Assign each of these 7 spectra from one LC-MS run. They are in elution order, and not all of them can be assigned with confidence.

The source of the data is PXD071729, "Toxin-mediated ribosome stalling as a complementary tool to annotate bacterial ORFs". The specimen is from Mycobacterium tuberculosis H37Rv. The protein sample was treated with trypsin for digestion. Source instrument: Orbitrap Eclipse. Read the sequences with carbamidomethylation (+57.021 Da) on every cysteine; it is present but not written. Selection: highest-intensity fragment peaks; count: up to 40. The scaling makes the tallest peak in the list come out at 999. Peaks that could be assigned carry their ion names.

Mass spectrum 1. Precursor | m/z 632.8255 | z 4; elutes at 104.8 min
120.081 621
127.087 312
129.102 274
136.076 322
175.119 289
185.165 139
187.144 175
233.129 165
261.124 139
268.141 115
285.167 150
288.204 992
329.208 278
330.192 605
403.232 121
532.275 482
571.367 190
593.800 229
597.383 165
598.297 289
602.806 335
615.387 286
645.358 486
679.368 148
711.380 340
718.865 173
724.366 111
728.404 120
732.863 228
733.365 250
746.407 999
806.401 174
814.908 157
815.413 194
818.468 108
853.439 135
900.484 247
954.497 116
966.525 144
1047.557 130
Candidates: no reliable match

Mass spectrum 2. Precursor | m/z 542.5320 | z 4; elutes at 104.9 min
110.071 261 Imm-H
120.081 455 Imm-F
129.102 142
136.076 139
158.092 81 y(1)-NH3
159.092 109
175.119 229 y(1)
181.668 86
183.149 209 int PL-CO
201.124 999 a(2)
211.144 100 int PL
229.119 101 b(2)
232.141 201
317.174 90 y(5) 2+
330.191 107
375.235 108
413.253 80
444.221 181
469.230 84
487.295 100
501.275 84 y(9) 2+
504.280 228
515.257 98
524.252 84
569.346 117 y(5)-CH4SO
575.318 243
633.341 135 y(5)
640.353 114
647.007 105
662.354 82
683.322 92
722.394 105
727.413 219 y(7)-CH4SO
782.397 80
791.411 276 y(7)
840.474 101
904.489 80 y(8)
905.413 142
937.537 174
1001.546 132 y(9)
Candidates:
1. DLFSEHVSLHPLSAPM(ox)TLR picked at isotope +1: 0.90
Stretches of unproven order: D1-L2, F3-H10, S13-A14, P15-L18

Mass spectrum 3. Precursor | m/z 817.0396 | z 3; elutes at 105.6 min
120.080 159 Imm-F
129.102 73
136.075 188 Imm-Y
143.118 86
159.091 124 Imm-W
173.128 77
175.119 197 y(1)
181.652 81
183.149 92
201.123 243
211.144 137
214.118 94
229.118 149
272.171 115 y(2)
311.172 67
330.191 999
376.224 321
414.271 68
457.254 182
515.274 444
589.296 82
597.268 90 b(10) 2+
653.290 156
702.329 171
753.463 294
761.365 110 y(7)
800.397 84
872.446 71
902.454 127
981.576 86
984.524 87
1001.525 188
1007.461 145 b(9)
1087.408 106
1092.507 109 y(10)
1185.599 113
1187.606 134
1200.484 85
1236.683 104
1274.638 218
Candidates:
1. GERPTFFGDWYTTESAMAEPR picked at isotope +1: 0.85
Stretches of unproven order: G1-D9, T12-E14, S15-E19

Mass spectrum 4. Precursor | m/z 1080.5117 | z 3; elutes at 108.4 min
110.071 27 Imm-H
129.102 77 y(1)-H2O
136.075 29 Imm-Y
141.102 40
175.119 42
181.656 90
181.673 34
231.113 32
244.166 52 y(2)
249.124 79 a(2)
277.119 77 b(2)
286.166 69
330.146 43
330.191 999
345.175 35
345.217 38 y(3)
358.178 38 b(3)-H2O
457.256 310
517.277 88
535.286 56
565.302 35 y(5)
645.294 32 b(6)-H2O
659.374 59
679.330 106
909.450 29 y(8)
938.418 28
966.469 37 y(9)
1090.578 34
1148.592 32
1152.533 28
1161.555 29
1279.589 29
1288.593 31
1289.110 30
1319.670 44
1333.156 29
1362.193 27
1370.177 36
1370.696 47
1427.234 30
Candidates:
1. EFVAESVDWAHIDVAGPAYNTGSAWGYTPK picked at isotope +1: 0.55

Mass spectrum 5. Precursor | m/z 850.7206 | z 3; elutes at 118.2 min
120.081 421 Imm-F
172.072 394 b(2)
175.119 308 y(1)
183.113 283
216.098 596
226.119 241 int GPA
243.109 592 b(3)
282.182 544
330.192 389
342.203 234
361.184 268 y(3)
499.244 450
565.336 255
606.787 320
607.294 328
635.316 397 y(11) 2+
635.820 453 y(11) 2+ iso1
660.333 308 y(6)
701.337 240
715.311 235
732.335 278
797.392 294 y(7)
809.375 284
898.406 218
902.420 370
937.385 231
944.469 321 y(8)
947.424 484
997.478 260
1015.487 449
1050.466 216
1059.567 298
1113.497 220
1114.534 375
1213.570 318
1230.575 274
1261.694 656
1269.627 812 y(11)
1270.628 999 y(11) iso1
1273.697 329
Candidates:
1. GNAMGPAFWSEMPEVFHALDADR picked at isotope +2: 0.90
Stretches of unproven order: G1-N2, M4-M12, P13-V15, A18-D20, A21-D22

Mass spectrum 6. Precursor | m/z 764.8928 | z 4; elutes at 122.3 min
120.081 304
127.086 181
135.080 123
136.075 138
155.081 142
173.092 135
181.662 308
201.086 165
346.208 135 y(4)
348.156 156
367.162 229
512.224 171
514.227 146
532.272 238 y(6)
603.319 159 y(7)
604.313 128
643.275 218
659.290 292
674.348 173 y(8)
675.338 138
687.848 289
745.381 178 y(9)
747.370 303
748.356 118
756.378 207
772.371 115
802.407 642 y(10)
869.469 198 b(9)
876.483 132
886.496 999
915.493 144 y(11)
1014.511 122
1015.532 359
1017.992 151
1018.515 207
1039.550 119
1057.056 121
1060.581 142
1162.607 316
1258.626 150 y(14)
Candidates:
1. LGATVVVNDVASALDASDVVDEIGAAAADAGAK picked at isotope +1: 0.90
Stretches of unproven order: L1-D9, V10-V19, V20-E22, A28-D29, A30-K33

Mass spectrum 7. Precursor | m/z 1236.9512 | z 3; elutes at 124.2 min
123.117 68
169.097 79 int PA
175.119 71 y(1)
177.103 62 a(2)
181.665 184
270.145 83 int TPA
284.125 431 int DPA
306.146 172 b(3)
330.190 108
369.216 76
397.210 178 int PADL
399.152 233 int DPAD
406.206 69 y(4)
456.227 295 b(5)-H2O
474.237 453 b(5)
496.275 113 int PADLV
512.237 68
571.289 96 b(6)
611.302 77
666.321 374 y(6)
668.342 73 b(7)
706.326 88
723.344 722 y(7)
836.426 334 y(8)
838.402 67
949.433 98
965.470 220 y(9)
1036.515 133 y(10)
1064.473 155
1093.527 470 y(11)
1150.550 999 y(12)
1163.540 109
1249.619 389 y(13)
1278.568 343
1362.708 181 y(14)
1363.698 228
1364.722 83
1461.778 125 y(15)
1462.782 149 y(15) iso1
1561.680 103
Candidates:
1. GFTPAPPPQWDDLDVDPADLVVIVGGAEIGPYGSSR picked at isotope +1: 0.90
Stretches of unproven order: G1-T3, P4-A5, P8-V21, P31-Y32, G33-S35